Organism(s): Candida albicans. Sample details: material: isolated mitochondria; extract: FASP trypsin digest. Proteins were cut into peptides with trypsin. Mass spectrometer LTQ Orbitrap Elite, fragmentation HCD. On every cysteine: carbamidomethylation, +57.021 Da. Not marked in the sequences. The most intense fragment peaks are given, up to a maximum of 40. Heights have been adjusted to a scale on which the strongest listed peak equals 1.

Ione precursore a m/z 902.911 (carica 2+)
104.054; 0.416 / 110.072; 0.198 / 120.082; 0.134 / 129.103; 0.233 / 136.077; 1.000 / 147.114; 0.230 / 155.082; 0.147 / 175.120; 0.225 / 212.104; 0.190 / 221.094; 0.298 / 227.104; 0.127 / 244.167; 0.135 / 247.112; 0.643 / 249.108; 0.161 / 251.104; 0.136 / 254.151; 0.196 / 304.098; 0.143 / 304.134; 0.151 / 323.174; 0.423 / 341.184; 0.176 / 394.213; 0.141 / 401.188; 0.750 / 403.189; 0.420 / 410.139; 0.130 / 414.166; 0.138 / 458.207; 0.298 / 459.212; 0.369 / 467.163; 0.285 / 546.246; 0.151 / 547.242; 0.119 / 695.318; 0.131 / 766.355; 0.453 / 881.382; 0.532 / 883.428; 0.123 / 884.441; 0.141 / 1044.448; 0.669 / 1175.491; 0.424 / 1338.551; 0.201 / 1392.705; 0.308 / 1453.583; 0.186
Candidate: NPSDITQDEYNAFYK, probability 0.60
Fragment matches:
y1: 147.114
b2: 212.104
b4: 414.166
y1-H2O: 129.103
y7-NH3++: 459.212
imm. F: 120.082
imm. Y: 136.077